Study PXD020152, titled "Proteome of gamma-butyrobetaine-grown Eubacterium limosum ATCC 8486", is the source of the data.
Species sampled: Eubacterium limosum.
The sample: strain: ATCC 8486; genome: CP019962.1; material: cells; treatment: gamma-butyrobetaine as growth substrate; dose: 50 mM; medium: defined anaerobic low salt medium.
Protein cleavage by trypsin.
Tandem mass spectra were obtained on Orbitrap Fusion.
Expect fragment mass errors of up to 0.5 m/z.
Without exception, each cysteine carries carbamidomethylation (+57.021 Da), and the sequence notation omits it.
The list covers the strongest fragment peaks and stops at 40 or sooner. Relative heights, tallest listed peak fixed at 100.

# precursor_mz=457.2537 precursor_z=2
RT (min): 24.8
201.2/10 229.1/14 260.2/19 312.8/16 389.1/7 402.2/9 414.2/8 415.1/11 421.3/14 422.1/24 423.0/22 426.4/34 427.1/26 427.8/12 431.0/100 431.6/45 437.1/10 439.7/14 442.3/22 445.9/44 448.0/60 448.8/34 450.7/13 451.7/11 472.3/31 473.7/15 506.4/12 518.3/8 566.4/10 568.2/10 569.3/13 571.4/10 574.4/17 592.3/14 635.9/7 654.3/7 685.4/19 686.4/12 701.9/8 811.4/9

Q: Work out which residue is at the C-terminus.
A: Lysine [K].

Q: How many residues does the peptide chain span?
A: Residues: 8.

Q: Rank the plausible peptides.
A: IDNVPDIK (confidence 98%)

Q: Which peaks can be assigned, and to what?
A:
* 201.2 = a(2)
* 229.1 = b(2)
* 260.2 = y(2)
* 414.2 = a(4)
* 442.3 = b(4)
* 448.0 = p-H2O 2+
* 472.3 = y(4)
* 571.4 = y(5)
* 654.3 = b(6)
* 685.4 = y(6)

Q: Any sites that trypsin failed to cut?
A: Missed sites: 0.

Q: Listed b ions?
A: b2, b4 and b6.

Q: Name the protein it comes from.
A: UDP-N-acetylglucosamine 1-carboxyvinyltransferase (murA, A0AAC9QS47), residues 41 to 48.

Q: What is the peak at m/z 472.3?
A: At m/z 472.3: y(4), corresponding to the last 4 residues (PDIK), charge 1+.